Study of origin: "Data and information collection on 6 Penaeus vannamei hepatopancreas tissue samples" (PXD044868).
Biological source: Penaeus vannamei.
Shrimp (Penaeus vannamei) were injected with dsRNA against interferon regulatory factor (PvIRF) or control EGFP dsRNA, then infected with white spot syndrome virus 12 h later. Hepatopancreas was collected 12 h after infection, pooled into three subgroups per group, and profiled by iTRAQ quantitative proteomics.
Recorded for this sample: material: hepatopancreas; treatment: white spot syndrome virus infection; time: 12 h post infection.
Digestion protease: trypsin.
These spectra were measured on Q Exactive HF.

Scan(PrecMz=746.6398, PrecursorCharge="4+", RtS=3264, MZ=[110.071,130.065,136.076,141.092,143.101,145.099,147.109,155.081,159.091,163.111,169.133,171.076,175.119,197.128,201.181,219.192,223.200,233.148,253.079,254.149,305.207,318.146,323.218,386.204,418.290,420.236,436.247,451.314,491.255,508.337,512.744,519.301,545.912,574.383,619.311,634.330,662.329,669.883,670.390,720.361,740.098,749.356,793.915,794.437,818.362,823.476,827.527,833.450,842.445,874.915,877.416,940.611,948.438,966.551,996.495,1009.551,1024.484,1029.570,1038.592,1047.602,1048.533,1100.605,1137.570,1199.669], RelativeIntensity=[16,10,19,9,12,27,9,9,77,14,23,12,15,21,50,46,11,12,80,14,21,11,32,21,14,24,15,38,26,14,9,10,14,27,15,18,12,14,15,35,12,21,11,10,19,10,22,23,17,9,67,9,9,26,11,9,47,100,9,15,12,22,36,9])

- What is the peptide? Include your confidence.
    [iTRAQ8plex]-DVDDQFLWGSGLM[Oxidation]VAPVITQGATSR (0.90)

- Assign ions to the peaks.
  y10 at 1029.570 | immonium W at 159.091 | b5 at 877.416 | b6 at 1024.484 | b7 at 1137.570 | y7 at 720.361 | y5 at 491.255 | b1 at 420.236 | y8 at 833.450 | y11 at 1100.605 | b4 at 749.356 | b3 at 634.330 | y1 at 175.119 | y6 at 619.311 | y16-NH3 2+ at 793.915 | int GLM[Oxidation] at 318.146 | a6 at 996.495 | b2 at 519.301 | y12 at 1199.669